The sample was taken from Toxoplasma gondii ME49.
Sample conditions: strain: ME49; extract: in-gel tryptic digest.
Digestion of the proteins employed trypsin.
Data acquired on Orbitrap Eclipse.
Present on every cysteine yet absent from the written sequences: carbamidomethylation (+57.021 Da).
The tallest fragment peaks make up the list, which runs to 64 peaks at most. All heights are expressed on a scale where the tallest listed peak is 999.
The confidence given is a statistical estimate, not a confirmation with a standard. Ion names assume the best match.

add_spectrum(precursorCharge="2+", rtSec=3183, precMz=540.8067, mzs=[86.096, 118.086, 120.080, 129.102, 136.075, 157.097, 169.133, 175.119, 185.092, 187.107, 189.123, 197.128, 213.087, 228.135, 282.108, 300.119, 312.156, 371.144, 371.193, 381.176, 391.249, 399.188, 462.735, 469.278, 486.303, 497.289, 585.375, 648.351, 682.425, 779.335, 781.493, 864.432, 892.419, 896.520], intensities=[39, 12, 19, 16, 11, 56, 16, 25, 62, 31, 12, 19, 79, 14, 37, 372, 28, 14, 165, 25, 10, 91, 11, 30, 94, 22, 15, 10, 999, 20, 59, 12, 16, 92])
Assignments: immonium L/I (86.096), a2 (157.097), int. VP-CO (169.133), y1 (175.119), b2 (185.092), int. VP (197.128), int. PD (213.087), b3-H2O (282.108), b3 (300.119), int. PDV (312.156), a4 (371.193), b4-H2O (381.176), y7++ (391.249), b4 (399.188), y4-NH3 (469.278), y4 (486.303), y9++ (497.289), y5 (585.375), y6 (682.425), y7 (781.493), y8 (896.520)
Sequence: SPDVPVPLTR
How sure: high
Mods: none | Calculated mass: 1079.5975 Da | Share of listed intensity explained: 92% | Backbone bonds with an ion: 7 of 9 | From protein: Transmembrane protein (TGME49_311210, S8EUS1) | Taxon: Toxoplasma gondii | Precursor neutral mass: 1079.599 Da | Residues whose order the peaks leave open: P7-T9